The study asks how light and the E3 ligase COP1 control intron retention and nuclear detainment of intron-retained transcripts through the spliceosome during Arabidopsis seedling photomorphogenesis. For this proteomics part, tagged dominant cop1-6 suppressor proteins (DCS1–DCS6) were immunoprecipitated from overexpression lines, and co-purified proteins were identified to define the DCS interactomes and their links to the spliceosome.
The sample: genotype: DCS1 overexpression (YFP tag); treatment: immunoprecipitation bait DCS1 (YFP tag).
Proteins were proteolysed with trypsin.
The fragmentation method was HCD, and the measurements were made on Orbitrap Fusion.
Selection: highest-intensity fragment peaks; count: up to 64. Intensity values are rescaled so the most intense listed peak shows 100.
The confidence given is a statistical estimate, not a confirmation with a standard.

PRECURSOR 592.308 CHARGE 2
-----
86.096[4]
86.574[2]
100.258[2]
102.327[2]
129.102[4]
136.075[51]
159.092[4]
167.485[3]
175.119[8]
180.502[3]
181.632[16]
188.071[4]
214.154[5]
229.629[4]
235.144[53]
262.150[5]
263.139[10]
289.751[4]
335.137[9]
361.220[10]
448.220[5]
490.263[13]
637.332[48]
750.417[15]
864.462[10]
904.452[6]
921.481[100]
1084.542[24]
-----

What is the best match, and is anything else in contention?
VYGNLFEVSR
Match confidence: confident
Other contenders: none

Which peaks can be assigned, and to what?
921.481	y_8
235.144	a_2
136.075	imm(Y)
637.332	y_5
1084.542	y_9
750.417	y_6
490.263	y_4
263.139	b_2
864.462	y_7
361.220	y_3
335.137	int(YGN)
175.119	y_1
904.452	b_8-H2O
448.220	int(YGNL)
262.150	y_2
86.096	imm(L/I)

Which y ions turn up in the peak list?
y1, y2, y3, y4, y5, y6, y7, y8 and y9.

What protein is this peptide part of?
Mitogen-activated protein kinase 4 (MPK4, Q39024), residues 31 to 40 (not unique: other genes encoding it, 2).

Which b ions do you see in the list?
b2.

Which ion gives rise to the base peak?
m/z 921.481 represents y_8, namely the last 8 residues (GNLFEVSR), charge 1+.